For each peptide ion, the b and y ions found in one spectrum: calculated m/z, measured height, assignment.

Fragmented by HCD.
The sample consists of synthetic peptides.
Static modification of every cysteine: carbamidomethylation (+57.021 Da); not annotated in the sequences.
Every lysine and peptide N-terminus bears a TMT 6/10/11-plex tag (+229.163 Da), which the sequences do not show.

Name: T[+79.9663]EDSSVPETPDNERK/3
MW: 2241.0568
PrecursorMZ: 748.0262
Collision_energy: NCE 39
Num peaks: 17
266.692 130 y2^2+
331.213 100 y3^2+
376.276 400 y1
388.235 999 y4^2+
411.184 80 b1
445.748 60 y5^2+
494.275 230 y6^2+
540.227 60 b2
544.799 400 y7^2+
655.254 140 b3
657.846 989 y9^2+
707.380 220 y10^2+
775.462 160 y4
794.412 100 y12^2+
987.542 160 y6
1088.590 90 y7
1314.685 450 y9

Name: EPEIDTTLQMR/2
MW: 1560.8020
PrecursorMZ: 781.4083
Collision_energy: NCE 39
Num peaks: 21
175.119 300 y1
306.159 60 y2
359.213 999 b1
434.218 60 y3
456.266 40 b2
547.302 60 y4
585.308 230 b3
602.306 20 y10^2+
648.350 90 y5
698.392 110 b4
749.397 659 y6
813.419 280 b5
864.424 120 y7
914.467 90 b6
977.508 150 y8
1015.515 110 b7
1106.551 70 y9
1128.599 50 b8
1203.604 719 y10
1256.657 30 b9
1387.698 50 b10

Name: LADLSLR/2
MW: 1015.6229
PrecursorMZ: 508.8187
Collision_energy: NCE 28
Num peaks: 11
175.119 280 y1
288.203 20 y2
343.254 70 b1
414.291 30 b2
488.319 989 y4
529.318 999 b3
603.346 30 y5
642.402 90 b4
674.383 90 y6
729.434 210 b5
842.518 150 b6